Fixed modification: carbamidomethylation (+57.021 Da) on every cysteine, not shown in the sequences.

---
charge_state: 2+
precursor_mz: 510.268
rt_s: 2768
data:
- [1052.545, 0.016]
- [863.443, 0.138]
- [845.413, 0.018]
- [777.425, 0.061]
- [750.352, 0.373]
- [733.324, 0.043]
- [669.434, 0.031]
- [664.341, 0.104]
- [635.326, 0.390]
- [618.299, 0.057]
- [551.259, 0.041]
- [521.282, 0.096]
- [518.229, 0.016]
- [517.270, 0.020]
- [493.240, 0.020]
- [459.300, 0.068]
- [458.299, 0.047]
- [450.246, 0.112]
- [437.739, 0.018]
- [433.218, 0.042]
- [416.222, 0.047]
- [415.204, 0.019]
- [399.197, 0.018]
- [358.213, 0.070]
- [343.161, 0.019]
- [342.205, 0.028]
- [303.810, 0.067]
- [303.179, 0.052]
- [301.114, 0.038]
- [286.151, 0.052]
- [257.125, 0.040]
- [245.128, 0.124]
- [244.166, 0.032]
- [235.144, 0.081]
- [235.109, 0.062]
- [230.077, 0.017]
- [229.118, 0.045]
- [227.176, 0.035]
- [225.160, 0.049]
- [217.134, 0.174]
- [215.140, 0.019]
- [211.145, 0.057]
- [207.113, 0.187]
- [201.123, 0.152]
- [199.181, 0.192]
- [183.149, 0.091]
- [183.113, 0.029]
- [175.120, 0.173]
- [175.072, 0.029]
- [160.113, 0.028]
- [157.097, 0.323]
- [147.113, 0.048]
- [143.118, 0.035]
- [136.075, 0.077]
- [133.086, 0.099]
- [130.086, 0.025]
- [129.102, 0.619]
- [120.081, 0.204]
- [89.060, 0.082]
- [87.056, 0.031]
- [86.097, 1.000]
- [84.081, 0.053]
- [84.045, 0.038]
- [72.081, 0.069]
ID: (carb)-LLDNAFQR [90%]
Elemental formula: C44H70N14O14; Theoretical neutral mass: 1018.5196 Da; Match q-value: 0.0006; Source protein: Keratocan (Kera, O35367); Residues: 179-186; Organism: Mus musculus; Residues the ladder does not order: none
Peak identities:
  84.045 imm(Q-NH3)
  86.097 imm(L/I)
  87.056 imm(N)
  120.081 imm(F)
  129.102 a1
  157.097 b1
  175.120 y1
  201.123 int. LD-CO
  229.118 int. LD
  230.077 int. DN
  286.151 y2-NH3
  301.114 int. DNA
  303.179 y2
  343.161 int. LDN
  433.218 y3-NH3
  450.246 y3
  521.282 y4
  618.299 y5-NH3
  635.326 y5
  733.324 y6-NH3
  750.352 y6
  845.413 b7
  863.443 y7

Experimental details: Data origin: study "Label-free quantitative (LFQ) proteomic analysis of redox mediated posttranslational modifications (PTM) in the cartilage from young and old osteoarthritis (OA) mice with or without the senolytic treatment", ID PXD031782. Biological source: Mus musculus. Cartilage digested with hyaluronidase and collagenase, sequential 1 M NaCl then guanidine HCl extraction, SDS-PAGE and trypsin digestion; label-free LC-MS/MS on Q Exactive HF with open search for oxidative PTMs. Conditions of this sample: strain: C57BL/6; material: knee joint cartilage; health: osteoarthritis (anterior cruciate ligament transection). Proteolytic enzyme: trypsin. Acquisition was done on Q Exactive HF.